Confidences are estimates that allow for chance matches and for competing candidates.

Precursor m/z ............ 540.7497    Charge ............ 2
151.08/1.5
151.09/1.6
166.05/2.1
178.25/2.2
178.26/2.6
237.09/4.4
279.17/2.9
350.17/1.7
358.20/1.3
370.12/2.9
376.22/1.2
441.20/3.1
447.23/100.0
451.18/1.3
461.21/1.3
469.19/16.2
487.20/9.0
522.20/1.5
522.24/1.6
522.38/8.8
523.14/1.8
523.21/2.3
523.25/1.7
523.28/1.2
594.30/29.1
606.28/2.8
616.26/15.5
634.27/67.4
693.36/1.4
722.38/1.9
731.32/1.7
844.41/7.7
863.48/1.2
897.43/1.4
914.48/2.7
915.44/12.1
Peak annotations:
y1	166.05
y2	237.09
y3	350.17
y4	447.23
y5	594.30
y6	693.36
b4	487.20
b5	634.27
b6	731.32
b7	844.41
b8	915.44
b3-H2O	370.12
b4-H2O	469.19
b5-H2O	616.26
b8-H2O	897.43
a5	606.28
Putative peptide: EEEVFPLAM[Oxidation] (99%)
PTMs: oxidation on M9
Molecular formula: C48H73N9O17S
Matched intensity: 86%
Backbone bonds with an ion: 6 of 8
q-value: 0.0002

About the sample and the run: The biological material was derived from Homo sapiens. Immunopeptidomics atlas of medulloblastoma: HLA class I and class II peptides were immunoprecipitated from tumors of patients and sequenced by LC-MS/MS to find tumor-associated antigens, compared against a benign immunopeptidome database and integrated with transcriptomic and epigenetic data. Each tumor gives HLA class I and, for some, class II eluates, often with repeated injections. Recorded for this sample: material: brain tumor tissue; clinical group: medulloblastoma; extract: HLA class I immunoprecipitation (W6/32). Enzyme: none (no digestion step). MS/MS on Orbitrap Fusion Lumos, fragmentation by CID.